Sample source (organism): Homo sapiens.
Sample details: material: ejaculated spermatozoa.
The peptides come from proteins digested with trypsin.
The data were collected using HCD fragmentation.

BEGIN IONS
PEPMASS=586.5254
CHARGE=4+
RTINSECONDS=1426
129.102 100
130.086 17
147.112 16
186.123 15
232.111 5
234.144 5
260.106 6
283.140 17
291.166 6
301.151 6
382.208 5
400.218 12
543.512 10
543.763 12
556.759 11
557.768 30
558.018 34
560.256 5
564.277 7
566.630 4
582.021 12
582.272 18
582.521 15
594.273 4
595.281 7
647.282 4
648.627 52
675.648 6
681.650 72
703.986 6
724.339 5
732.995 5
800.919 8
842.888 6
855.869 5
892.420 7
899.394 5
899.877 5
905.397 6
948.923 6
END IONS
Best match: DGKVC(cam)VSAERENRYDC(cam)LGSK
ID confidence: very high
Next best: none found
Modified residues: carbamidomethylation on C5 and carbamidomethylation on C16 | Chemical formula: C94H155N31O35S2 | Precursor error: -0.8 ppm | Protein: Outer dense fiber protein 1 (ODF1, Q14990) | Protein positions: 145-164 | Measured neutral mass: 2342.072 Da | Residues whose order the peaks leave open: S7-E11, N12-D15
Explained peaks:
m/z 129.10: y(1)-H2O
m/z 681.65: y(17)+++
m/z 648.63: y(16)+++
m/z 558.02: y(19)++++ iso1
m/z 557.77: y(19)++++
m/z 582.27: p-NH3++++
m/z 283.14: b(3)-H2O
m/z 130.09: y(1)-NH3
m/z 147.11: y(1)
m/z 186.12: int. GK
m/z 582.52: p-NH3++++ iso1
m/z 400.22: b(4)
m/z 582.02: p-H2O++++
m/z 543.76: y(18)++++ iso1
m/z 556.76: y(9)++
m/z 543.51: y(18)++++
m/z 564.28: y(5)
m/z 892.42: y(15)++
m/z 595.28: y(15)+++
m/z 260.11: int. VC(cam)
m/z 842.89: y(14)++
m/z 703.99: b(18)+++
m/z 291.17: y(3)
m/z 301.15: b(3)
m/z 234.14: y(2)
m/z 382.21: b(4)-H2O
m/z 232.11: int. VC(cam)-CO
m/z 733.00: b(19)+++
m/z 647.28: b(16)+++